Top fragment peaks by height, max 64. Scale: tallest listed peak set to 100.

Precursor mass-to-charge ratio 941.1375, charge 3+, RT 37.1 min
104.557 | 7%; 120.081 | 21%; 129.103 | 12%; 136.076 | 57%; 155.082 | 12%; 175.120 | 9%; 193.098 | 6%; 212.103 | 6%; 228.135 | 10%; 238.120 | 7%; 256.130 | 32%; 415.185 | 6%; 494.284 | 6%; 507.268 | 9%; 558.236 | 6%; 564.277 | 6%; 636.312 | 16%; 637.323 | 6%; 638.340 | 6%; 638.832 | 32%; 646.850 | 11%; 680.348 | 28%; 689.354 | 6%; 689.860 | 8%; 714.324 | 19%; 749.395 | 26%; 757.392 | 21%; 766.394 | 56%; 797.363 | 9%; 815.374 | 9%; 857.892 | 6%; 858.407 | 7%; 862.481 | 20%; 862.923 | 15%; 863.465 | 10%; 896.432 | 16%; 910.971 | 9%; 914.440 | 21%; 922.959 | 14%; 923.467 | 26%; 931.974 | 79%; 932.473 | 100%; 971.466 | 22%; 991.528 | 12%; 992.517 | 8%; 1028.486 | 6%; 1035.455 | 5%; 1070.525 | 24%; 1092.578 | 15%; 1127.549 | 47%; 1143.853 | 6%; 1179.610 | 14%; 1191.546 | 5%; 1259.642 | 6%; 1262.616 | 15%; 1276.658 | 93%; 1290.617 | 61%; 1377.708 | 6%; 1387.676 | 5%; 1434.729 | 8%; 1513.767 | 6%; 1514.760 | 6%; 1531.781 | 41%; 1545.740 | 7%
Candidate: GAYEHGVTVGVGYPGTPSTEILENFAR
Assignment confidence: 99%
Monoisotopic mass: 2820.3719 Da; Precursor error: +6.7 ppm; Matched intensity: 70%; Cleavages seen: 19 of 26; Protein: Indolepyruvate oxidoreductase subunit IorA (SAMN02745219_02830, A0A1M6KAT7); Location: 14-40; Precursor neutral mass: 2820.391 Da
Fragment annotation:
104.557 | 7% "?"; 120.081 | 21% "imm F"; 129.103 | 12% "?"; 136.076 | 57% "imm Y"; 155.082 | 12% "internal PG"; 175.120 | 9% "y1"; 193.098 | 6% "?"; 212.103 | 6% "?"; 228.135 | 10% "?"; 238.120 | 7% "internal PGT-18"; 256.130 | 32% "internal PGT"; 415.185 | 6% "internal PSTE"; 494.284 | 6% "?"; 507.268 | 9% "y4"; 558.236 | 6% "b5"; 564.277 | 6% "b12^2"; 636.312 | 16% "y5"; 637.323 | 6% "?"; 638.340 | 6% "?"; 638.832 | 32% "y11^2"; 646.850 | 11% "?"; 680.348 | 28% "y12-18^2"; 689.354 | 6% "y12^2"; 689.860 | 8% "y12^2 isotope"; 714.324 | 19% "b7"; 749.395 | 26% "y6"; 757.392 | 21% "y14-18^2"; 766.394 | 56% "y14^2"; 797.363 | 9% "b8-18"; 815.374 | 9% "b8"; 857.892 | 6% "?"; 858.407 | 7% "?"; 862.481 | 20% "y7"; 862.923 | 15% "?"; 863.465 | 10% "?"; 896.432 | 16% "b9-18"; 910.971 | 9% "?"; 914.440 | 21% "b9"; 922.959 | 14% "?"; 923.467 | 26% "?"; 931.974 | 79% "?"; 932.473 | 100% "?"; 971.466 | 22% "b10"; 991.528 | 12% "y8"; 992.517 | 8% "?"; 1028.486 | 6% "?"; 1035.455 | 5% "?"; 1070.525 | 24% "b11"; 1092.578 | 15% "y9"; 1127.549 | 47% "b12"; 1143.853 | 6% "?"; 1179.610 | 14% "y10"; 1191.546 | 5% "?"; 1259.642 | 6% "y11-17"; 1262.616 | 15% "a13"; 1276.658 | 93% "y11"; 1290.617 | 61% "b13"; 1377.708 | 6% "y12"; 1387.676 | 5% "b14"; 1434.729 | 8% "y13"; 1513.767 | 6% "y14-18"; 1514.760 | 6% "y14-17"; 1531.781 | 41% "y14"; 1545.740 | 7% "b16"

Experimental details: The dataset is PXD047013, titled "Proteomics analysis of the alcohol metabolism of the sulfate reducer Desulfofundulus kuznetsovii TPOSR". Organism of origin: Desulfofundulus sp. TPOSR. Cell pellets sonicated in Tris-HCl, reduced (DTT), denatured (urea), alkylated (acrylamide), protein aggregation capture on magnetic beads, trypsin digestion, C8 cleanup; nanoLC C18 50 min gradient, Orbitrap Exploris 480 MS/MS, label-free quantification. Sample conditions: strain: TPOSR (DSM 110707); genome: GCF_011393055.1; material: cells; treatment: lactate (20 mM) as electron donor; time: mid-exponential phase. Enzymatic digestion was performed using trypsin. The peptide ions were fragmented by HCD; the mass spectrometer was Orbitrap Exploris 480.